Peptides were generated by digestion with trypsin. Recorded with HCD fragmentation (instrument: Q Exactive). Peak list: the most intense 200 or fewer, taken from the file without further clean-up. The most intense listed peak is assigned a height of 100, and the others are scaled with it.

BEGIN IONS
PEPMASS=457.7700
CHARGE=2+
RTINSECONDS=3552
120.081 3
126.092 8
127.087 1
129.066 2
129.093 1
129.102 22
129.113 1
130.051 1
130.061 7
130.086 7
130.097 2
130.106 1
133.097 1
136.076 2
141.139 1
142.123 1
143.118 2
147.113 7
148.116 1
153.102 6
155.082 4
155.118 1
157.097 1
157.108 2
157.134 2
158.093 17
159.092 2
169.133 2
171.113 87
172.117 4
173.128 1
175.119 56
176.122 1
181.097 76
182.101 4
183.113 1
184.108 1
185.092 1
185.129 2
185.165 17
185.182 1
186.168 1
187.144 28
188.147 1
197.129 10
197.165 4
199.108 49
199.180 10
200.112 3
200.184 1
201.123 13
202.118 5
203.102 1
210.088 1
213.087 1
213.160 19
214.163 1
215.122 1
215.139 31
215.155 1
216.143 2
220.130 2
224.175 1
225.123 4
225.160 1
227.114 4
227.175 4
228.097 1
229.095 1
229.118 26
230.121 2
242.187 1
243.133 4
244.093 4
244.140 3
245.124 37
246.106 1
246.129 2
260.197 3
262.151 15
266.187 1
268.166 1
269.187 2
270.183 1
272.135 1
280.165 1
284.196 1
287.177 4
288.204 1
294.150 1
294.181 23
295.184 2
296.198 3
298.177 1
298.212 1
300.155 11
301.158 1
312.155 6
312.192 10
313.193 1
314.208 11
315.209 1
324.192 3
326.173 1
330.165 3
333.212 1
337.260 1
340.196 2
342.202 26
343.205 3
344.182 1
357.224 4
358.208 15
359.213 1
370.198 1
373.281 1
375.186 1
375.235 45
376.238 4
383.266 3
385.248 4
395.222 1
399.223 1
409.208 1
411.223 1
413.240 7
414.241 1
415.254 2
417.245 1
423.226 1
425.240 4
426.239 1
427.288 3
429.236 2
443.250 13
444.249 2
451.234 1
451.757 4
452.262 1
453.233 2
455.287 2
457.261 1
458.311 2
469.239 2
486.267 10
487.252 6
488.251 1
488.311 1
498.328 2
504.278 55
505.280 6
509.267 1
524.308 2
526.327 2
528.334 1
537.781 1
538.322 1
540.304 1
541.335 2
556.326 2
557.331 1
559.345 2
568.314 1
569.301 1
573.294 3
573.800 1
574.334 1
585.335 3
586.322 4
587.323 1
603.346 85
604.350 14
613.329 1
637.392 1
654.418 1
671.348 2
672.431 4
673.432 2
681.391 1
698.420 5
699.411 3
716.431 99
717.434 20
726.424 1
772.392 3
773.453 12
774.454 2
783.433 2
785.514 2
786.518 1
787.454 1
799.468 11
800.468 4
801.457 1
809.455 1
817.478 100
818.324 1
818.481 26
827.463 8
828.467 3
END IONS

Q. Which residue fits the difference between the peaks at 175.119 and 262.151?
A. For a gap of 87.032, the match is serine (S), with residue mass 87.032.

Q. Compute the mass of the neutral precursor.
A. Neutral mass = 2 × (m/z − 1.00728) = 913.525 Da.

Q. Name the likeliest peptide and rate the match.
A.
- PTLVEISR - secure, 99%

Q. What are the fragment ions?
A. {"175.119": "y1", "262.151": "y2", "375.235": "y3", "504.278": "y4", "603.346": "y5", "716.431": "y6", "817.478": "y7", "199.108": "b2", "312.192": "b3", "540.304": "b5", "157.108": "y1-H2O", "158.093": "y1-NH3", "244.140": "y2-H2O", "245.124": "y2-NH3", "357.224": "y3-H2O", "358.208": "y3-NH3", "486.267": "y4-H2O", "487.252": "y4-NH3", "585.335": "y5-H2O", "586.322": "y5-NH3", "698.420": "y6-H2O", "699.411": "y6-NH3", "799.468": "y7-H2O", "181.097": "b2-H2O", "294.181": "b3-H2O", "171.113": "a2", "284.196": "a3", "173.128": "int. IS-CO", "183.113": "int. IS-H2O", "185.165": "int. LV-CO", "187.144": "int. TL-CO", "197.129": "int. TL-H2O", "201.123": "int. IS", "213.160": "int. LV", "215.139": "int. TL", "225.123": "int. EI-H2O", "229.118": "int. VE", "243.133": "int. EI", "296.198": "int. TLV-H2O", "312.155": "int. EIS-H2O", "314.208": "int. TLV", "324.192": "int. LVE-H2O", "330.165": "int. EIS", "342.202": "int. LVE", "429.236": "int. VEIS", "443.250": "int. TLVE", "455.287": "int. LVEI", "129.113": "Imm-R", "172.117": "a2 iso1", "176.122": "y1 iso1", "182.101": "b2-H2O iso1", "186.168": "int. LV-CO iso1", "188.147": "int. TL-CO iso1", "200.112": "b2 iso1", "214.163": "int. LV iso1", "216.143": "int. TL iso1", "230.121": "int. VE iso1", "246.129": "y2-NH3 iso1", "295.184": "b3-H2O iso1", "313.193": "b3 iso1", "315.209": "int. TLV iso1", "343.205": "int. LVE iso1", "359.213": "y3-NH3 iso1", "376.238": "y3 iso1", "488.251": "y4-NH3 iso1", "505.280": "y4 iso1", "587.323": "y5-NH3 iso1", "604.350": "y5 iso1", "717.434": "y6 iso1", "800.468": "y7-H2O iso1", "818.481": "y7 iso1"}

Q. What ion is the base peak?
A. The ion y7 accounts for m/z 817.478: the last 7 residues (TLVEISR), charge 1+.